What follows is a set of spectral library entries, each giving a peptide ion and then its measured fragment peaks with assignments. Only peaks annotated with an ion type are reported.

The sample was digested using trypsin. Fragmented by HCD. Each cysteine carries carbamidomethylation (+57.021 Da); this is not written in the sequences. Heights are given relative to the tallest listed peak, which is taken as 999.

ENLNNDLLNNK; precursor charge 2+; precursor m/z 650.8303
```text
1. 147.11 <956> (y1)
2. 226.08 <950> (b2-H2O)
3. 228.14 <332> (int. NL)
4. 244.09 <999> (b2)
5. 244.13 <270> (y2-NH3)
6. 261.16 <628> (y2)
7. 339.17 <283> (b3-H2O)
8. 358.17 <240> (y3-NH3)
9. 375.20 <978> (y3)
10. 457.21 <293> (int. LNND)
11. 488.29 <731> (y4)
12. 601.37 <359> (y5)
13. 716.40 <352> (y6)
14. 830.44 <573> (y7)
15. 927.45 <394> (y8-NH3)
16. 944.49 <849> (y8)
17. 1057.56 <323> (y9)
```
Probability correct: 0.98

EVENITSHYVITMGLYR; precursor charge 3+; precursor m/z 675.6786
```text
1. 175.12 <277> (y1)
2. 200.14 <283> (int. NI-CO)
3. 201.12 <999> (a2)
4. 211.11 <241> (b2-H2O)
5. 215.14 <117> (int. IT)
6. 228.13 <107> (int. NI)
7. 229.12 <225> (b2)
8. 244.09 <187> (int. EN)
9. 508.29 <284> (y4)
10. 567.27 <96> (b5-H2O)
11. 626.83 <155> (y10^2)
12. 639.33 <273> (y5)
13. 740.38 <555> (y6)
14. 834.43 <104> (y14^2)
15. 853.46 <470> (y7)
16. 898.96 <129> (y15^2)
17. 952.53 <278> (y8)
18. 1055.48 <116> (b9-H2O)
19. 1115.60 <306> (y9)
20. 1154.54 <90> (b10-H2O)
```
Probability correct: 0.99

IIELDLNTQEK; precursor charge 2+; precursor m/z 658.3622
```text
1. 147.11 <216> (y1)
2. 199.18 <999> (a2)
3. 215.14 <373> (int. IE-CO)
4. 227.18 <408> (b2)
5. 243.13 <248> (int. IE)
6. 258.11 <109> (int. QE)
7. 356.22 <160> (b3)
8. 505.26 <128> (y4)
9. 619.30 <145> (y5)
10. 732.39 <143> (y6)
11. 847.41 <321> (y7)
12. 960.51 <313> (y8)
13. 1071.53 <176> (y9-H2O)
14. 1089.54 <641> (y9)
```
Probability correct: 0.99